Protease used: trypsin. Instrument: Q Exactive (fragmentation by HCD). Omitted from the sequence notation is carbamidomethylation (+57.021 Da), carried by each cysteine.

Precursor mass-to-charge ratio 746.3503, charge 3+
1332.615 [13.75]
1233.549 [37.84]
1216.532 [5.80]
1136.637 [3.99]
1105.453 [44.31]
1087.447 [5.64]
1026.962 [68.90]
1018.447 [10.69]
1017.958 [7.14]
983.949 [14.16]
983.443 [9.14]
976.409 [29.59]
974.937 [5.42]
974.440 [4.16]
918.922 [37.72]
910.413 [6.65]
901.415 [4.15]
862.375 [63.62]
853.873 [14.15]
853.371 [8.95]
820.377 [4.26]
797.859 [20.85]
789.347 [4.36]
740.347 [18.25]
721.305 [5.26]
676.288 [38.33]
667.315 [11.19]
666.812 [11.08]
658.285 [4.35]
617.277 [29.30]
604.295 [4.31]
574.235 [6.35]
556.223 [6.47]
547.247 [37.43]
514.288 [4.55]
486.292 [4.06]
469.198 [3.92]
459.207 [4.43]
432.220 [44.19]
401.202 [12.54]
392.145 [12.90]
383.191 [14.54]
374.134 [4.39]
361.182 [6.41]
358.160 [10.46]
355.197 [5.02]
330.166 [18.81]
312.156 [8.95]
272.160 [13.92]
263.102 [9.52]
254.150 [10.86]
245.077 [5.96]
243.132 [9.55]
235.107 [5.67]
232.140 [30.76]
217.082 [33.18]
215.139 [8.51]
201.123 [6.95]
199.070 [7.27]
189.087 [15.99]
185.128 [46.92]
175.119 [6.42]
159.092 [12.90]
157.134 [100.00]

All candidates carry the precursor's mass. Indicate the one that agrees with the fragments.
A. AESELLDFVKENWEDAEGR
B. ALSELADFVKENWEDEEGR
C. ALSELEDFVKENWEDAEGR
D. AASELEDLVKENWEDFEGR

Which one? C, ALSELEDFVKENWEDAEGR.

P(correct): 99%
Interpreted peaks: y1 +R at 175.119, y2 +G at 232.140, y3 +E at 361.182, y4 +A at 432.220, y5 +D at 547.247, y6 +E at 676.288, y7 +W at 862.375, y8 +N at 976.409, y9 +E at 1105.453, y10 +K at 1233.549, y10²⁺ at 617.277, y11 +V at 1332.615, y11²⁺ at 666.812, y12²⁺ +F at 740.347, y13²⁺ +D at 797.859, y15²⁺ +LE at 918.922, y16²⁺ +E at 983.443, y17²⁺ +S at 1026.962, b2 +AL at 185.128, b3 +S at 272.160, b4 +E at 401.202, b5 +L at 514.288, y6-H2O at 658.285, y9-H2O at 1087.447, y10-NH3 at 1216.532, y13-NH3²⁺ at 789.347, y14-H2O²⁺ at 853.371, y14-NH3²⁺ at 853.873, y15-NH3²⁺ at 910.413, y16-H2O²⁺ at 974.440, y16-NH3²⁺ at 974.937, y17-H2O²⁺ at 1017.958, y17-NH3²⁺ at 1018.447, b3-H2O at 254.150, b4-H2O at 383.191, a2 at 157.134, a5 at 486.292, internal SE-CO at 189.087, internal SE-H2O at 199.070, internal LS at 201.123, internal EL-CO at 215.139, internal SE at 217.082, internal DF-CO at 235.107, internal EL at 243.132, internal ED at 245.077, internal DF at 263.102, internal LSE-H2O at 312.156, internal LSE at 330.166, internal LED at 358.160, internal EDF-H2O at 374.134, internal EDF at 392.145, internal SELE at 459.207, Imm-W at 159.092, y11²⁺+i at 667.315, y16²⁺+i at 983.949